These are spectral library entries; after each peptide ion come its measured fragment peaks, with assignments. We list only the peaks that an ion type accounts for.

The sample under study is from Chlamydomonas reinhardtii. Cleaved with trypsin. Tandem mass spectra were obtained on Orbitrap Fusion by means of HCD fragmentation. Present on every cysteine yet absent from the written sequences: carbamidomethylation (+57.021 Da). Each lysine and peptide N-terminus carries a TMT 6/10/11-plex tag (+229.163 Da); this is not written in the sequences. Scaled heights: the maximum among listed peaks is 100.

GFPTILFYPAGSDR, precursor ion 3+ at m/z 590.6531
120.08 28 imm. F
136.08 21 imm. Y
141.10 2 internal PA-CO
169.10 3 internal PA
175.12 13 y1
230.17 3 tag ion
233.17 4 internal LF-CO
261.16 2 internal LF
301.65 20 y6²⁺
383.18 2 y7²⁺
406.27 2 a2
417.17 2 y4-NH3
434.20 8 y4
434.26 14 b2
505.24 17 y5
584.28 4 y6-H2O
585.27 7 y6-NH3
602.29 100 y6
614.35 23 b4-H2O
632.36 39 b4
717.45 17 a5
745.45 80 b5
748.33 2 y7-NH3
765.35 29 y7
830.54 3 a6
858.53 48 b6
912.42 28 y8
977.60 4 a7
1005.60 18 b7
1025.51 11 y9
1168.66 2 b8
Confidence in the match: firm, 99%

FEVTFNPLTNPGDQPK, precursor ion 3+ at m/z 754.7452
120.08 9 imm. F
183.15 6 internal PL-CO
211.14 4 internal PL
230.17 6 tag ion
262.12 7 internal FN
270.11 6 internal PGD
294.18 13 internal PLT-H2O
312.19 5 internal PLT
370.17 4 internal TNPG
376.28 11 y1
398.17 10 internal PGDQ
426.74 3 y6-H2O²⁺
427.24 4 y6-NH3²⁺
435.75 23 y6²⁺
473.33 64 y2
484.26 5 y7-NH3²⁺
506.28 7 b2
583.37 4 y3-H2O
584.36 10 y3-NH3
601.39 15 y3
605.35 13 b3
639.85 3 y10-NH3²⁺
688.38 8 b4-H2O
706.40 28 b4
716.42 9 y4
749.07 2 precursor-NH3³⁺
756.41 2 y5-NH3
773.43 12 y5
825.47 3 a5
835.46 5 b5-H2O
852.48 5 y6-H2O
853.47 31 b5
870.49 54 y6
939.51 9 a6
967.51 100 b6
984.53 14 y7
1064.56 3 b7
1085.58 10 y8
1149.65 3 a8
1177.64 7 b8
1260.68 5 b9-H2O
1278.69 4 b9
1392.75 6 b10
Confidence in the match: firm, 99%

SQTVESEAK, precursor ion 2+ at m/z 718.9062
230.17 100 tag ion
289.21 10 a1
317.20 42 b1
376.27 40 y1
445.26 35 b2
447.31 56 y2
518.31 15 a3
546.31 52 b3
576.36 14 y3
645.38 36 b4
646.37 11 y4-NH3
663.39 54 y4
709.91 36 precursor-H2O²⁺
710.38 64 precursor-NH3²⁺
774.42 57 b5
792.43 43 y5
861.45 22 b6
891.50 34 y6
972.49 9 b7-H2O
990.48 37 b7
992.54 53 y7
1061.53 25 b8
1120.59 18 y8
Confidence in the match: firm, 99%